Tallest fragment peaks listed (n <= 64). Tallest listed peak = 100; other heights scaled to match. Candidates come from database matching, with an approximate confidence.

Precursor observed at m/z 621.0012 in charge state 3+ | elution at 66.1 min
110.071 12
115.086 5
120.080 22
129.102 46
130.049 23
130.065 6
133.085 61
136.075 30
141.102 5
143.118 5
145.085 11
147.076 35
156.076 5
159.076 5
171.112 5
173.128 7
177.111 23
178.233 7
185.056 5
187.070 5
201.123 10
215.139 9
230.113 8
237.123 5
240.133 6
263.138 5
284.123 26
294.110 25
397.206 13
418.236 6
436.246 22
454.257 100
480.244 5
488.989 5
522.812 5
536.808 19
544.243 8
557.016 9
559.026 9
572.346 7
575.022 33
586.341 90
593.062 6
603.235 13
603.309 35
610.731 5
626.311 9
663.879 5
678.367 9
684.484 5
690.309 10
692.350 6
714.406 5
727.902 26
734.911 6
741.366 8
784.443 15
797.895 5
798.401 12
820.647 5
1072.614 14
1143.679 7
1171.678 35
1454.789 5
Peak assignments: y1 (147.076) | y2 (294.110) | y6 (690.309) | b9 (1072.614) | b9 2+ (536.808) | b10 (1171.678) | b10 2+ (586.341) | b13 (1454.789) | b13 2+ (727.902) | b14 2+ (784.443) | y1-NH3 (130.049) | y2-CH4SO (230.113) | y6-CH4SO (626.311) | b3-H2O 2+ (141.102) | a10 (1143.679) | int. PGE (284.123) | int. PGEL (397.206) | int. PGELM(+15.99) (544.243) | immonium F (120.080)
Interpretation: KIGRFVIEEVPGELM(+15.99)Q, very likely
Molecular formula: C83H137N21O25S
Calculated mass: 1859.9815 Da
Error: +0.1 ppm
Intensity explained: 40%
Backbone bonds with an ion: 5 of 15
Neutral mass: 1859.982 Da
Residues the ladder does not order: K1-E9, P11-E13

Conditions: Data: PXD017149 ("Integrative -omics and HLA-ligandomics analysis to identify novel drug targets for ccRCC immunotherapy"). Taxon: Homo sapiens. Sample conditions: material: tumor tissue; clinical group: clear cell renal cell carcinoma; extract: HLA class II peptides (Tü39 and L243 immunoprecipitation). Enzyme field: none; sample not digested. Acquisition details: instrument LTQ Orbitrap, fragmentation HCD.